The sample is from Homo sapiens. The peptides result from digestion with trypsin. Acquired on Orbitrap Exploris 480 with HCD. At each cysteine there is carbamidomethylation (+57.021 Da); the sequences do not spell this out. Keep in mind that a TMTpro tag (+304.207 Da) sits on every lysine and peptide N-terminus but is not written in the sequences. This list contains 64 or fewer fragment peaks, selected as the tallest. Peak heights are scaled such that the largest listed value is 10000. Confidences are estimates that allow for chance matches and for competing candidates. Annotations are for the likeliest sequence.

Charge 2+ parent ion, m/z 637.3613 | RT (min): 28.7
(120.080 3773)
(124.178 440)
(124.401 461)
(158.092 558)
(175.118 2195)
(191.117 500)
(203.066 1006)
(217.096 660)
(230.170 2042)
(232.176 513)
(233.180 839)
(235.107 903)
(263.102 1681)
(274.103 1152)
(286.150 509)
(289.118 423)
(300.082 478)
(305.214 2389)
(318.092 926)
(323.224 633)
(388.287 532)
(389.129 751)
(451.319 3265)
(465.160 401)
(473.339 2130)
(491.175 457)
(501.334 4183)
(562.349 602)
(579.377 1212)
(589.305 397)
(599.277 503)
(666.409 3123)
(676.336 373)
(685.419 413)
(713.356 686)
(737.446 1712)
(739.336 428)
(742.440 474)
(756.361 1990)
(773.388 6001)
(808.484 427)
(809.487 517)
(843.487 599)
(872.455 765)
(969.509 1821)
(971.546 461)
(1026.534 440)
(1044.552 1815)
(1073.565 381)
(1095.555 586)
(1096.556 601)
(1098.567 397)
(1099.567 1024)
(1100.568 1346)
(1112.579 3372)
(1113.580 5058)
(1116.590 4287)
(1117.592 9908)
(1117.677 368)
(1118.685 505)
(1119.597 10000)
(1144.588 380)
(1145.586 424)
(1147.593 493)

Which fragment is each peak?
{"y1 +R": 175.118, "y5": 589.305, "y6 +S": 676.336, "y7 +P": 773.388, "y8 +V": 872.455, "b2 +PV": 501.334, "b4 +PS": 685.419, "b5 +G": 742.440, "b6 +T": 843.487, "b7 +Q": 971.546, "y1-NH3": 158.092, "y2-NH3": 286.150, "y7-NH3": 756.361, "a2": 473.339, "PSGTQQ internal": 599.277, "cleaved tag": 305.214}

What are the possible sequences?
PVPSGTQQR
Confidence: almost certain, 99%

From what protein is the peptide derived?
Basement membrane-specific heparan sulfate proteoglycan core protein (HSPG2, P98160), residues 1717 to 1725.

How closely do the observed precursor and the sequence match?
The calculated m/z equals 637.3628; accordingly, the error equals -2.4 ppm.

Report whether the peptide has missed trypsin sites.
The peptide contains none.